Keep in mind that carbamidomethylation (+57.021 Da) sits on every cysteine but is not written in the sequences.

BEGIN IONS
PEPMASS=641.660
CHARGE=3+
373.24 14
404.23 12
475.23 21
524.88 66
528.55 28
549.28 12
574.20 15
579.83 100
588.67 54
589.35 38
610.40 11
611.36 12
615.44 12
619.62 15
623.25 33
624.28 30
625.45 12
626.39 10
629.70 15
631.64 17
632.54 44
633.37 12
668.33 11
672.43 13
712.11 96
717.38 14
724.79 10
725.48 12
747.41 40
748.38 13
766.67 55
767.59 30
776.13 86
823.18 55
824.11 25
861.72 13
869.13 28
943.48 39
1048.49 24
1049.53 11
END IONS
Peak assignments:
404.23	y3
475.23	y4
717.38	y6
1048.49	y9
524.88	y9(2+)
712.11	y12(2+)
776.13	y13(2+)
869.13	y14(2+)
373.24	b3
747.41	b6
668.33	b11(2+)
724.79	b12(2+)
588.67	y10(2+) or y5
748.38	b6+i
1049.53	y9+i
Candidate: DAWQFVKPYAEIAQEK
ID confidence: confident
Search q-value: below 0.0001
Neutral mass: 1921.958 Da

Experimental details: The sample was sourced from Magallana gigas. Experimental condition: material: gill mitochondria; extract: phosphoprotein-enriched mitochondrial proteins. Protein cleavage by trypsin. Fragment masses are of low resolution, good to about 0.5 m/z.